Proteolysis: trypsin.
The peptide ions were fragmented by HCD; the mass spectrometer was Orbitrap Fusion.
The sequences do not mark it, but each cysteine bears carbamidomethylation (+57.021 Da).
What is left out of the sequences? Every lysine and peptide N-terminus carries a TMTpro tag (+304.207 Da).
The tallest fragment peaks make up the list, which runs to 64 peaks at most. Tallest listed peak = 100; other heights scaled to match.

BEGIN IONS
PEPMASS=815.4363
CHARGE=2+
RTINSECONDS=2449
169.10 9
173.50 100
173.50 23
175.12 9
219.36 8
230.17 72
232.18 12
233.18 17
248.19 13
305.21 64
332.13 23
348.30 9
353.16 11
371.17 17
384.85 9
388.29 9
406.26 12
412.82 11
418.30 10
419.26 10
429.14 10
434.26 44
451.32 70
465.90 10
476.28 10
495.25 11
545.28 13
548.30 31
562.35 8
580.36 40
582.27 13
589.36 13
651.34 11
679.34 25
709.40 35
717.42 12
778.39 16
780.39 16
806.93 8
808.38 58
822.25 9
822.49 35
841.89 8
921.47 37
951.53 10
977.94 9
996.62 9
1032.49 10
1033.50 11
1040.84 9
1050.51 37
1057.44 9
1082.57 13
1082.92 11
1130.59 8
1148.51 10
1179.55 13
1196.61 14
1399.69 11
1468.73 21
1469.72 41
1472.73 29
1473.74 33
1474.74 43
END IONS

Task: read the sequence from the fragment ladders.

The precursor appears at m/z 815.4363 with charge 2+; its neutral mass is 1628.858 Da.

y series, C-terminal residue first, counted from water plus a proton (19.018):
y1 451.32: +432.30 = K(+304.21)
y2 580.36: +129.04 = E
y3 709.40: +129.04 = E
y4 822.49: +113.09 = L/I
y5 951.53: +129.04 = E
y6 1082.57: +131.04 = M
y7 1196.61: +114.04 = N
Remainder from the last y ion to MH+: 433.26 = E with the terminal +304.21

Take a proton (1.007) as the start and read the b series from the N-terminus:
b1 434.26: +433.25 = E with the terminal +304.21
b2 548.30: +114.04 = N
b3 679.34: +131.04 = M
b4 808.38: +129.04 = E
b5 921.47: +113.09 = L/I
b6 1050.51: +129.04 = E
b7 1179.55: +129.04 = E
Remainder from the last b ion to MH+ minus water: 432.30 = K(+304.21)

The match is the peptide ENMELEEK. Its calculated mass is 1628.858 Da. The masses do not tell L from I, so that choice is not read from the ladders.

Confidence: secure
Peak labels:
mz,ion
451.32,y1
305.21,intact tag
808.38,b4
434.26,b1
580.36,y2
1050.51,b6
921.47,b5
822.49,y4
709.40,y3
548.30,b2
679.34,b3
780.39,a4
1196.61,y7
1179.55,b7
1082.57,y6
406.26,a1
651.34,a3
951.53,y5
1032.49,b6-H2O
562.35,y2-H2O
806.93,p-NH3 2+